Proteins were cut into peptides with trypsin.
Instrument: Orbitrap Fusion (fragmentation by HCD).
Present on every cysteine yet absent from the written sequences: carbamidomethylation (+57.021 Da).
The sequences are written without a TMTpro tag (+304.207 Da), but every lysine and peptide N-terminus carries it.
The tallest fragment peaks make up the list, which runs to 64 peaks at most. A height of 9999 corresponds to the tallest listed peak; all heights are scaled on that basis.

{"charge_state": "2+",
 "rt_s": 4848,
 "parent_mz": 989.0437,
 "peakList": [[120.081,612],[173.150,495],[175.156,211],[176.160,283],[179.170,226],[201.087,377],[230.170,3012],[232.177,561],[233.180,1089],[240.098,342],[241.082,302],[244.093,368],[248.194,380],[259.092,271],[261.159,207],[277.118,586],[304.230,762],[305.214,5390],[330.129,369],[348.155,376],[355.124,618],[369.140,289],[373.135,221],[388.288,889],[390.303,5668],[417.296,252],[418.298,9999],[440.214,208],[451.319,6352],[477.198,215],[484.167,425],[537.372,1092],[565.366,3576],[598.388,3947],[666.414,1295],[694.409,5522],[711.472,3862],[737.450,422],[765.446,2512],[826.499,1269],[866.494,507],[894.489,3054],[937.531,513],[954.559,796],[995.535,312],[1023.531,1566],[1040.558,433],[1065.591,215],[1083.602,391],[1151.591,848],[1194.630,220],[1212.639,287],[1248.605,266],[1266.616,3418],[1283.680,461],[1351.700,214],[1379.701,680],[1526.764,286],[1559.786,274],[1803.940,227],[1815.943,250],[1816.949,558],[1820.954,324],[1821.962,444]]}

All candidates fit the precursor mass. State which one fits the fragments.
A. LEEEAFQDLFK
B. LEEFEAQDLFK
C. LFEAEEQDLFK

Answer: C, LFEAEEQDLFK.

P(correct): 0.99
Labelled peaks: 120.081 imm(F), 201.087 int. EA, 241.082 int. EE-H2O, 244.093 int. QD, 259.092 int. EE, 261.159 int. LF, 277.118 int. FE, 305.214 intact tag, 330.129 int. EAE, 348.155 int. FEA, 355.124 int. EQD-H2O, 373.135 int. EQD, 390.303 a1, 418.298 b1, 451.319 y1, 477.198 int. FEAE, 537.372 a2, 565.366 b2, 598.388 y2, 666.414 a3, 694.409 b3, 711.472 y3, 737.450 a4, 765.446 b4, 826.499 y4, 866.494 a5, 894.489 b5, 937.531 y5-NH3, 954.559 y5, 995.535 a6, 1023.531 b6, 1065.591 y6-H2O, 1083.602 y6, 1151.591 b7, 1194.630 y7-H2O, 1212.639 y7, 1248.605 b8-H2O, 1266.616 b8, 1283.680 y8, 1351.700 a9, 1379.701 b9, 1526.764 b10, 1559.786 y10